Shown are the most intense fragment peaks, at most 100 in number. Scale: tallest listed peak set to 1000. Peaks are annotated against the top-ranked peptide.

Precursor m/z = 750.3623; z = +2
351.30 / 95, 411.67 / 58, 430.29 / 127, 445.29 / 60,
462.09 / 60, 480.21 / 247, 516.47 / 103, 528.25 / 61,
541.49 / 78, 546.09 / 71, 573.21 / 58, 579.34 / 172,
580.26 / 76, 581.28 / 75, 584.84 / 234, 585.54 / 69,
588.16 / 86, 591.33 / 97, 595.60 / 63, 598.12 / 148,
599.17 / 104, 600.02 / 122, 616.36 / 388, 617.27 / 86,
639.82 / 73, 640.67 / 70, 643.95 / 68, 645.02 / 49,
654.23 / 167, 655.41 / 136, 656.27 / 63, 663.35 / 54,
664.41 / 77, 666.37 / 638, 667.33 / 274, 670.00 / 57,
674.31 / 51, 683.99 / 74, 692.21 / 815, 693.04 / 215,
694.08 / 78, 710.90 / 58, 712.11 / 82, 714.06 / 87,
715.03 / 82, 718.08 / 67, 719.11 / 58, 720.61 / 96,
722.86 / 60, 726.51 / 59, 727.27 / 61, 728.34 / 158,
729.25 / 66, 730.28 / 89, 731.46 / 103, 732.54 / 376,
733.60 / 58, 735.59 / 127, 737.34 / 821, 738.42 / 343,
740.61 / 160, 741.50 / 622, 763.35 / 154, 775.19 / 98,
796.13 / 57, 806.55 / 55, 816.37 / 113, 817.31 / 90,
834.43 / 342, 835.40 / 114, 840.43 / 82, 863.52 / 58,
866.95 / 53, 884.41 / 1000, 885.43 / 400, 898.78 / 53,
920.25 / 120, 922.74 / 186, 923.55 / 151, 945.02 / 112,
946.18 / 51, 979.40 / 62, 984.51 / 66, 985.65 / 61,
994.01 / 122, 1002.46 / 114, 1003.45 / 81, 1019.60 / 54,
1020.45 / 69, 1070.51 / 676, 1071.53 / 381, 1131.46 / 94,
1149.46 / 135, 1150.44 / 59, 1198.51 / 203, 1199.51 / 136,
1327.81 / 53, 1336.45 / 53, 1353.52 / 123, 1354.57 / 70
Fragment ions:
351.30 → y3
480.21 → y4
579.34 → y5
666.37 → y6
737.34 → y7
884.41 → y8
1070.51 → y9
1198.51 → y10
600.02 → y10++
664.41 → y11++
430.29 → b4
616.36 → b5
763.35 → b6
834.43 → b7
1020.45 → b9
1149.46 → b10
1353.52 → b12
816.37 → b7-H2O
1002.46 → b9-H2O
1131.46 → b10-H2O
741.50 → prec-H2O++
580.26 → y5 13C
617.27 → b5 13C
667.33 → y6 13C
738.42 → y7 13C
835.40 → b7 13C
885.43 → y8 13C
1071.53 → y9 13C
1150.44 → b10 13C
1199.51 → y10 13C
1354.57 → b12 13C
Candidates:
  ATEQWFASVEGFK (99%)
Calculated monoisotopic mass: 1498.7092 Da; Error: +0.5 ppm; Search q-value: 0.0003; Source protein: isoleucine--tRNA ligase (KP509_08G016200, A0A8T2U644); Location: 480-492; Observed mass: 1498.710 Da

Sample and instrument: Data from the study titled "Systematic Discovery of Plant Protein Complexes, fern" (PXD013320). Sampled organism(s): Ceratopteris richardii. The sample: run type: fraction series; material: frond extract; extract: native extract, size exclusion chromatography. The digest was prepared with trypsin. Spectra from Orbitrap Fusion. Low-resolution MS/MS; allow 0.5 m/z on fragment masses.